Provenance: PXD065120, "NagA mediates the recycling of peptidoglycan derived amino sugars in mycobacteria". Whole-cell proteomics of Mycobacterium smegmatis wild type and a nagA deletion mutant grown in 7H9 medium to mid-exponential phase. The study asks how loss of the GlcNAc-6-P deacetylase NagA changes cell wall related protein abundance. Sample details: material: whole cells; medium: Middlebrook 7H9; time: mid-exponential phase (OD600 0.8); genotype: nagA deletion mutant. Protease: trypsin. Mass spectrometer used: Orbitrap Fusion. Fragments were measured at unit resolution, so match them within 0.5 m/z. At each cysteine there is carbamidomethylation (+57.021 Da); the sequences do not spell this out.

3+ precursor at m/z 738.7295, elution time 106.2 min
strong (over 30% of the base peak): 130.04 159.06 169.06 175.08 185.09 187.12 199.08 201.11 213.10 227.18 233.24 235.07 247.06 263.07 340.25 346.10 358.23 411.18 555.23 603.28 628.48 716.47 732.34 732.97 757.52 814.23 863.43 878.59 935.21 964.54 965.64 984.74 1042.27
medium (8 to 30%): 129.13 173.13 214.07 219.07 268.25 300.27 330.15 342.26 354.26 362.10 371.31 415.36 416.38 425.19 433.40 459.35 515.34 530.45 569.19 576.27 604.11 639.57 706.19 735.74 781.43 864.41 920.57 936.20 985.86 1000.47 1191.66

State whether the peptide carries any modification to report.
No reportable modification.

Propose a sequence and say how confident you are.
MDVLEYWNIIRPELPGLR
Certainty: 99%

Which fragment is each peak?
y14++ = 878.59; y15++ = 935.21; y1 = 175.08; b2 = 247.06; y13++ = 814.23; b3 = 346.10; y17++ = 1042.27; y12++ = 732.34; imm(W) = 159.06; y5 = 555.23; y16++ = 984.74; y4-NH3 = 425.19; y8-NH3 = 920.57; y7 = 781.43; y3++ = 173.13; y11++ or b10++ = 639.57; a2 = 219.07; b4 = 459.35